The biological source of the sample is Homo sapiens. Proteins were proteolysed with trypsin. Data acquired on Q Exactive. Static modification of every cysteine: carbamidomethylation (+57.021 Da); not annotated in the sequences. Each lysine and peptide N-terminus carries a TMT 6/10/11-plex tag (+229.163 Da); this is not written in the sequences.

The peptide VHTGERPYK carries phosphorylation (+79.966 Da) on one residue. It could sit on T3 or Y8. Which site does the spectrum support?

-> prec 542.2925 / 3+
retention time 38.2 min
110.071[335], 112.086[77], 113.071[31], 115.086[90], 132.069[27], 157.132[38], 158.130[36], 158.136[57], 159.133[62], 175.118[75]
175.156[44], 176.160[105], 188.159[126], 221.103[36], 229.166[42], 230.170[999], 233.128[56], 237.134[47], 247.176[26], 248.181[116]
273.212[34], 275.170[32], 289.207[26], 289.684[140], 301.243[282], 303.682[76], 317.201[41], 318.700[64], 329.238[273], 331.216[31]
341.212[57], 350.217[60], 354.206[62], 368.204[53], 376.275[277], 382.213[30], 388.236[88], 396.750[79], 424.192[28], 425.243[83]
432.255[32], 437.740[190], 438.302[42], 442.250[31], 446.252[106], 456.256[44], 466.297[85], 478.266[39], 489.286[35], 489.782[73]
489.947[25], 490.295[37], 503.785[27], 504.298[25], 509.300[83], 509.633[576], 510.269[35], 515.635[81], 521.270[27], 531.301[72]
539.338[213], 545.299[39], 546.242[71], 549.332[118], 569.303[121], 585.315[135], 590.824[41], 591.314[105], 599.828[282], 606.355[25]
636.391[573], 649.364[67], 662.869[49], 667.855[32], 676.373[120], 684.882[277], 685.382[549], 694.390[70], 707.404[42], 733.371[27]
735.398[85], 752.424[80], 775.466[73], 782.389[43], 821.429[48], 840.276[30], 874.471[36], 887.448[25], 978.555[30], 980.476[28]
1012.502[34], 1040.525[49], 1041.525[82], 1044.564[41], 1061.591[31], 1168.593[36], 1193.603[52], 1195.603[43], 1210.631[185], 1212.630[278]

Supporting ion data: y4++ at 396.750, y2 at 539.338 and y3 at 636.391. Fit: T3, not Y8. Answer: T3 (VHT(+79.97)GERPYK).

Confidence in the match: 0.99
Fragment matches: imm. H 110.071; imm. R-NH3 112.086; whole tag 230.170; b3-H3PO4++ 275.170; a1 301.243; b4-H3PO4++ 303.682; y3++ 318.700; b1 329.238; b5-H3PO4++ 368.204; y1 376.275; y4-NH3++ 388.236; y4++ 396.750; a2 438.302; b6-H3PO4++ 446.252; b2 466.297; y6++ 489.782; precursor-H3PO4+++ 509.633; y7-H3PO4++ 531.301; y2 539.338; b3-H3PO4 549.332; y8-H3PO4++ 599.828; b4-H3PO4 606.355; y3 636.391; b5-H3PO4 735.398; y4-NH3 775.466; y6 978.555; y7-H3PO4 1061.591